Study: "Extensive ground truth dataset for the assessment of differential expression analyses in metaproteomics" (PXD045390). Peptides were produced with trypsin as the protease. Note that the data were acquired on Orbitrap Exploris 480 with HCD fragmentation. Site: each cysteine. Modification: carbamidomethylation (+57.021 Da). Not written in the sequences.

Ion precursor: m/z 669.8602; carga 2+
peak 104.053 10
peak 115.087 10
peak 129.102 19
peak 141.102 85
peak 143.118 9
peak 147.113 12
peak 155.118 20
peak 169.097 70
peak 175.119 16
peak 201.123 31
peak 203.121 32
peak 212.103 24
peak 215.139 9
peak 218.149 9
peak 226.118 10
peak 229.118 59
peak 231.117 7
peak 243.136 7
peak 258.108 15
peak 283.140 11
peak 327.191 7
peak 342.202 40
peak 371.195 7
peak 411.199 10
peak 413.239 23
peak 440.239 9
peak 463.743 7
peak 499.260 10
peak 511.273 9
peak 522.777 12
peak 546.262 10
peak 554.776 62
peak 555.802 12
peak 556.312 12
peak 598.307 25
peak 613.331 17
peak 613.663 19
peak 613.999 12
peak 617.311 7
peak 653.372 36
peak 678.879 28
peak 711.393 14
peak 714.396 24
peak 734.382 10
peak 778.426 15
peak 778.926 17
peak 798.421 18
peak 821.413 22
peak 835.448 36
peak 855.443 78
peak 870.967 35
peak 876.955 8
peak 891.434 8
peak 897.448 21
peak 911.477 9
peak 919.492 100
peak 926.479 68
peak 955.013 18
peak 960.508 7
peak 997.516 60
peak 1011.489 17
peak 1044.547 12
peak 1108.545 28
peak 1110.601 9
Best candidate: DLLAAGSLSAGHAR (prob. 0.99)
PTMs: none
Chemical formula: C56H95N19O19
Theoretical neutral mass: 1337.7052 Da
Precursor error: +0.5 ppm
Intensity explained: 33%
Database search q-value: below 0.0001
Residues whose order the peaks leave open: D1-L2, G11-A13
Annotation:
peak 104.053 10 n/a
peak 115.087 10 n/a
peak 129.102 19 n/a
peak 141.102 85 n/a
peak 143.118 9 n/a
peak 147.113 12 n/a
peak 155.118 20 n/a
peak 169.097 70 n/a
peak 175.119 16 y1
peak 201.123 31 a2
peak 203.121 32 n/a
peak 212.103 24 n/a
peak 215.139 9 n/a
peak 218.149 9 n/a
peak 226.118 10 n/a
peak 229.118 59 b2
peak 231.117 7 n/a
peak 243.136 7 n/a
peak 258.108 15 n/a
peak 283.140 11 n/a
peak 327.191 7 n/a
peak 342.202 40 b3
peak 371.195 7 n/a
peak 411.199 10 n/a
peak 413.239 23 b4
peak 440.239 9 y4
peak 463.743 7 y10 2+
peak 499.260 10 y11 2+
peak 511.273 9 y5
peak 522.777 12 n/a
peak 546.262 10 n/a
peak 554.776 62 n/a
peak 555.802 12 y12 2+
peak 556.312 12 n/a
peak 598.307 25 y6
peak 613.331 17 n/a
peak 613.663 19 n/a
peak 613.999 12 n/a
peak 617.311 7 n/a
peak 653.372 36 n/a
peak 678.879 28 n/a
peak 711.393 14 y7
peak 714.396 24 n/a
peak 734.382 10 n/a
peak 778.426 15 n/a
peak 778.926 17 n/a
peak 798.421 18 y8
peak 821.413 22 n/a
peak 835.448 36 n/a
peak 855.443 78 y9
peak 870.967 35 n/a
peak 876.955 8 n/a
peak 891.434 8 n/a
peak 897.448 21 n/a
peak 911.477 9 n/a
peak 919.492 100 n/a
peak 926.479 68 y10
peak 955.013 18 n/a
peak 960.508 7 n/a
peak 997.516 60 y11
peak 1011.489 17 n/a
peak 1044.547 12 n/a
peak 1108.545 28 n/a
peak 1110.601 9 y12
Probable second peptide in the scan: VMPNYNVM(ox)GVAK/2 at m/z 669.83, with y1 = 147.113, y2 = 218.149, b2 = 231.117, y7 = 734.382, y8 = 897.448, y9 = 1011.489, y10 = 1108.545